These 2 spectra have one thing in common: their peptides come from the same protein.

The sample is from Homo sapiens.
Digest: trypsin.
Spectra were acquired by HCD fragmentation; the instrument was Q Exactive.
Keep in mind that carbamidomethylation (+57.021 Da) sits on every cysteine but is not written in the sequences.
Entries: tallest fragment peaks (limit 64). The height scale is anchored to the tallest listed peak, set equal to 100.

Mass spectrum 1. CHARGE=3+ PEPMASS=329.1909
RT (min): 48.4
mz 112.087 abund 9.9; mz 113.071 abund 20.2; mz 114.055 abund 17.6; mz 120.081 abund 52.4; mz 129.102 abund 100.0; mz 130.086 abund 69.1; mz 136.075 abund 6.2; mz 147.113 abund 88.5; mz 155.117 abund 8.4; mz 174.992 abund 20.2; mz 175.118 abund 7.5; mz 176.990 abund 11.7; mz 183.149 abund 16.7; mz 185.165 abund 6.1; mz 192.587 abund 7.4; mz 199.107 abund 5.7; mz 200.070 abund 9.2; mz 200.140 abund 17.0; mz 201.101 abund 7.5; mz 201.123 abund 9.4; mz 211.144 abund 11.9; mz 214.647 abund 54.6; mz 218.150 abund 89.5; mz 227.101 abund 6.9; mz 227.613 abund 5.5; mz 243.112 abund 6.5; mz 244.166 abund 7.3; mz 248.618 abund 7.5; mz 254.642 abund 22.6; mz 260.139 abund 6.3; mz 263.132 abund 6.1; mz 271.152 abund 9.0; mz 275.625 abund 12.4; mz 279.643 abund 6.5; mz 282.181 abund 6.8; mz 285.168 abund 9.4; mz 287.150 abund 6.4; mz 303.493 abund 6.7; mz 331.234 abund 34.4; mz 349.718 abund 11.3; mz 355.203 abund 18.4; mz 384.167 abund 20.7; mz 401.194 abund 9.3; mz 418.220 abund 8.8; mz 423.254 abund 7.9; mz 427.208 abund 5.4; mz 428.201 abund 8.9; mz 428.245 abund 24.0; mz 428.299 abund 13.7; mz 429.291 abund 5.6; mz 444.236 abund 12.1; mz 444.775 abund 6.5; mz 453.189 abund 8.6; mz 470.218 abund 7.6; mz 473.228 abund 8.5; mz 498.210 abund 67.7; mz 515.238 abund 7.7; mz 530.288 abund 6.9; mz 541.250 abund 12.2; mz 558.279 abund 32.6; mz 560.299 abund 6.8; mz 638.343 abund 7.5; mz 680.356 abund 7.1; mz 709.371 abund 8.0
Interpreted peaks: [(147.113, "y1 +K"), (218.150, "y2 +A"), (331.234, "y3 +L"), (214.647, "y4++ +P"), (349.718, "y6++ +RN"), (423.254, "y7++ +F"), (444.236, "b3 +[Delta:H(2)C(2)]-NFR"), (558.279, "b4 +N"), (279.643, "b4++"), (129.102, "y1-H2O"), (130.086, "y1-NH3"), (200.140, "y2-H2O"), (201.123, "y2-NH3"), (427.208, "b3-NH3"), (541.250, "b4-NH3"), (113.071, "a1"), (260.139, "a2"), (530.288, "a4"), (183.149, "int PL-CO"), (211.144, "int PL"), (271.152, "int RN"), (282.181, "int PLA"), (418.220, "int FRN"), (112.087, "imm R-NH3"), (120.081, "imm F")]
Shortlist:
1. [Delta:H(2)C(2)]-NFRNPLAK, 0.90

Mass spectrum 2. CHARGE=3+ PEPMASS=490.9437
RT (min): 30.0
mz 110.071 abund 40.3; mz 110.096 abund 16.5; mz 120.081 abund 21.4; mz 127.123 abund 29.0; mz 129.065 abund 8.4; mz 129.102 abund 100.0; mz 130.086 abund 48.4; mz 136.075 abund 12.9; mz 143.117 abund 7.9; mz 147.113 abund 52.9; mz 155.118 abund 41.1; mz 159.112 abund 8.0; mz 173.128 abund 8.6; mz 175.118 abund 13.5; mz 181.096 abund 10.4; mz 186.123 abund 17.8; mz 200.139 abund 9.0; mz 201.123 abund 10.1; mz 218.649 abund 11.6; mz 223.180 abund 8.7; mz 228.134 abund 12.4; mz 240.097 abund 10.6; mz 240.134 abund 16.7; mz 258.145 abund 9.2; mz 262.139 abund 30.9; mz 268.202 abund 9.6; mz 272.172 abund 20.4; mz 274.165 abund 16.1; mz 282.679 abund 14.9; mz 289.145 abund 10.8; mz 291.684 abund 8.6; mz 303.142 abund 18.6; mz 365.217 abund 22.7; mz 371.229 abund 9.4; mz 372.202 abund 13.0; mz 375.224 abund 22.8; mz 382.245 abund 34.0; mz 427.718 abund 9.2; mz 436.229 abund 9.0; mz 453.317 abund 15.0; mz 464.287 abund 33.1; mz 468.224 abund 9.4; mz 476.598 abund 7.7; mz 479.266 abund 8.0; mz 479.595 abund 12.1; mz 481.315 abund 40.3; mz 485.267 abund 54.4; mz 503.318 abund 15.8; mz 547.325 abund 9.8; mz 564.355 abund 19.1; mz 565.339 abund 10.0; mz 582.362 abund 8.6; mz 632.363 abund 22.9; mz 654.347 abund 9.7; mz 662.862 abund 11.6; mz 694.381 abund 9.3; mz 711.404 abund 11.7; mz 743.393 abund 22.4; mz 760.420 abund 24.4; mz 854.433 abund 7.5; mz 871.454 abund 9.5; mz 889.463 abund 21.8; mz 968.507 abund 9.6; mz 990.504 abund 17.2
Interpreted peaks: [(147.113, "y1 +K"), (262.139, "y2 +D"), (375.224, "y3 +I"), (503.318, "y4 +K"), (632.363, "y5 +E"), (760.420, "y6 +Q"), (889.463, "y7 +E"), (990.504, "y8 +T"), (155.118, "b1 +[Delta:H(2)C(2)]-K"), (268.202, "b2 +L"), (382.245, "b3 +N"), (481.315, "b4 +V"), (582.362, "b5 +T"), (291.684, "b5++"), (711.404, "b6 +E"), (968.507, "b8 +QE"), (662.862, "b11++ +KID"), (129.102, "y1-H2O"), (130.086, "y1-NH3"), (743.393, "y6-NH3"), (372.202, "y6-NH3++"), (871.454, "y7-H2O"), (436.229, "y7-H2O++"), (365.217, "b3-NH3"), (464.287, "b4-NH3"), (564.355, "b5-H2O"), (565.339, "b5-NH3"), (282.679, "b5-H2O++"), (694.381, "b6-NH3"), (654.347, "b11-NH3++"), (127.123, "a1"), (453.317, "a4"), (485.267, "p-NH3+++"), (173.128, "int VT-CO"), (200.139, "int LN-CO"), (201.123, "int VT"), (228.134, "int LN"), (240.134, "int EK-H2O"), (258.145, "int EK"), (371.229, "int EKI")]
Shortlist:
1. [Delta:H(2)C(2)]-KLNVTEQEKIDK, 0.90

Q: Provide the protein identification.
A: Alpha-enolase (ENO1, P06733).

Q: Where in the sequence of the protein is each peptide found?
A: KLNVTEQEKIDK (81-92), NFRNPLAK (427-434).

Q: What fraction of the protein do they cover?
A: They cover 20 of 434 residues (5%).